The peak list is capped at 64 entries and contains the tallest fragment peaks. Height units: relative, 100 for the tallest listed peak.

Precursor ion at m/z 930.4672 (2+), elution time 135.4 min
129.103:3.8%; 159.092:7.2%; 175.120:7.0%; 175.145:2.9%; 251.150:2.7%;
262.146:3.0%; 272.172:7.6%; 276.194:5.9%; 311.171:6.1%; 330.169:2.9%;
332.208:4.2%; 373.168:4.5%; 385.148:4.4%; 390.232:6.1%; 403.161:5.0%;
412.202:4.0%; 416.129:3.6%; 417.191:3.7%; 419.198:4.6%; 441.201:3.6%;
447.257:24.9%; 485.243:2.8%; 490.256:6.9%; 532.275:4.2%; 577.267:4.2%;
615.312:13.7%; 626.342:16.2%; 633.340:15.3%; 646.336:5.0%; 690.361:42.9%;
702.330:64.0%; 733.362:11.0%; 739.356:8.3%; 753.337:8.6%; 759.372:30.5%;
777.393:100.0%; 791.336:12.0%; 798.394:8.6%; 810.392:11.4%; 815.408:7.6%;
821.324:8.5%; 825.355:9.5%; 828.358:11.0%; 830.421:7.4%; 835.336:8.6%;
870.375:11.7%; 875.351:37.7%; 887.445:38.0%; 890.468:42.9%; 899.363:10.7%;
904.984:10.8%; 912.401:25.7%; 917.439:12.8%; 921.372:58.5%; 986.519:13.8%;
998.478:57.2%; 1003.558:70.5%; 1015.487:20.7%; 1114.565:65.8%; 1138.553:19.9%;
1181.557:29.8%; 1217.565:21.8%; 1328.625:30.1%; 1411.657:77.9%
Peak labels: 129.10 (y(1)-H2O); 159.09 (Imm-W); 373.17 (y(3)-H2O); 385.15 (int WTD-H2O); 403.16 (int WTD); 417.19 (b(3)); 490.26 (y(4)); 702.33 (y(6)); 815.41 (y(14) 2+); 830.42 (y(7)); 887.45 (y(8)); 998.48 (y(9)-NH3); 1015.49 (y(9)); 1114.57 (y(10))
Top candidate: VMWTDLVQGKPDVEDK, probability 0.99
Modified residues: none; Calculated mass: 1858.9135 Da; Error: +3.4 ppm; Intensity explained: 25%; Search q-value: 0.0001; Protein match: Myosin heavy chain, putative (BN1205_076490, B6KB46); Protein positions: 87-102

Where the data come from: Organisms in this study: Homo sapiens and Toxoplasma gondii RH. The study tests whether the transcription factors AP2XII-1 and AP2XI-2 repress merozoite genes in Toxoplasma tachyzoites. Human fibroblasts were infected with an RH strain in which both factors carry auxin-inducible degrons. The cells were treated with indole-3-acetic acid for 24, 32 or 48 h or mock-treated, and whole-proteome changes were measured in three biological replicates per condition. Experimental condition: strain: RH AP2XII-1 mAID / AP2XI-2 mAID; material: infected human foreskin fibroblast cells; genotype: AP2XII-1 and AP2XI-2 conditional double knockdown (auxin-inducible degron); treatment: indole-3-acetic acid (AP2 depletion); time: 48 h; medium: DMEM with 10% fetal bovine serum. The peptides result from digestion with trypsin. MS used: Q Exactive HF.